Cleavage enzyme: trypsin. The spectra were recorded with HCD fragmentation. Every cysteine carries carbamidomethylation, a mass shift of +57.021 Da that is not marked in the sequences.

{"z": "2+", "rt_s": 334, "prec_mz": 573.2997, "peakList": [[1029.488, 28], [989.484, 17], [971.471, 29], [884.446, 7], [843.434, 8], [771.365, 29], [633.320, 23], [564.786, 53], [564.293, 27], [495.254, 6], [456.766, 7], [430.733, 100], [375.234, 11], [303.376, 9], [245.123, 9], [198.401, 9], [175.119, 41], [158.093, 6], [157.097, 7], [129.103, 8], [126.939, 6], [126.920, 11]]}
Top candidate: VGEAREELSR (prob. 99%)
Chemical formula: C46H80N16O18 | Calculated mass: 1144.5836 Da | Error: +1.0 ppm | Matched intensity: 87% | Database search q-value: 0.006
Ion assignments: 129.10 is a2 | 157.10 is b2 | 158.09 is y1-NH3 | 175.12 is y1 | 245.12 is y2-NH3 | 375.23 is y3 | 430.73 is y7²⁺ | 495.25 is y8²⁺ | 564.29 is precursor-H2O²⁺ | 564.79 is precursor-NH3²⁺ | 633.32 is y5 | 771.37 is b7 | 843.43 is y7-NH3 | 884.45 is b8 | 971.47 is b9 | 1029.49 is y9-NH3